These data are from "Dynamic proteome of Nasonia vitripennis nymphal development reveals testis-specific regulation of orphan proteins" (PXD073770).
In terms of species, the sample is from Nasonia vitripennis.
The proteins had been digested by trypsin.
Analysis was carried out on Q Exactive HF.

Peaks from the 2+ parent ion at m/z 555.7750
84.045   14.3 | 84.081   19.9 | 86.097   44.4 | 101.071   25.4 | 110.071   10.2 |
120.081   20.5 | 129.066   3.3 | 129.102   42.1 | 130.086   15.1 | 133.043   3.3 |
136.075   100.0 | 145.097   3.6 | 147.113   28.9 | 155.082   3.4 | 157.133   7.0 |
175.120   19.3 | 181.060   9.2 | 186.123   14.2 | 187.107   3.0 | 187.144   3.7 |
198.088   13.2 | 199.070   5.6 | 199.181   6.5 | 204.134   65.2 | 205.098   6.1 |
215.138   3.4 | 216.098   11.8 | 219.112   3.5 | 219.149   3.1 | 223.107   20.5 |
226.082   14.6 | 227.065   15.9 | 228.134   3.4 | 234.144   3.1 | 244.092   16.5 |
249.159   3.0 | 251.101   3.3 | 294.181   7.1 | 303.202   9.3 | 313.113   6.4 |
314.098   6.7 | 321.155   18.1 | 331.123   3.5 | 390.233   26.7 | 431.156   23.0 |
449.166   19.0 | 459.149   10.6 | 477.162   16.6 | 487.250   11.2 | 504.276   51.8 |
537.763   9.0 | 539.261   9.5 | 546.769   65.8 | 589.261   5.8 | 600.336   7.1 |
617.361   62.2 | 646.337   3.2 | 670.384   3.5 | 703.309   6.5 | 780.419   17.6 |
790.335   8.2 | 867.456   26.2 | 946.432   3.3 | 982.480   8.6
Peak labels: 147.113 y1 | 204.134 y2 | 303.202 y3 | 390.233 y4 | 504.276 y5 | 617.361 y6 | 780.419 y7 | 867.456 y8 | 982.480 y9 | 244.092 b2 | 331.123 b3 | 129.102 y1-H2O | 130.086 y1-NH3 | 186.123 y2-H2O | 187.107 y2-NH3 | 487.250 y5-NH3 | 600.336 y6-NH3 | 226.082 b2-H2O | 227.065 b2-NH3 | 313.113 b3-H2O | 314.098 b3-NH3 | 477.162 b4-NH3 | 589.261 b5-H2O | 703.309 b6-H2O | 790.335 b7-H2O | 946.432 b9-H2O | 101.071 a1 | 216.098 a2 | 546.769 parent-H2O 2+ | 223.107 int. SY-CO | 228.134 int. LN | 251.101 int. SY | 84.045 imm. Q-NH3 | 84.081 imm. K-NH3 | 86.097 imm. L/I | 136.075 imm. Y
Candidate sequences:
1) QDSYLNSVGK - 99%
Formula: C47H75N13O18 | Precursor mass error: +0.1 ppm | Intensity explained: 77% | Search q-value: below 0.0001 | Neutral mass: 1109.535 Da | Order taken from the database: none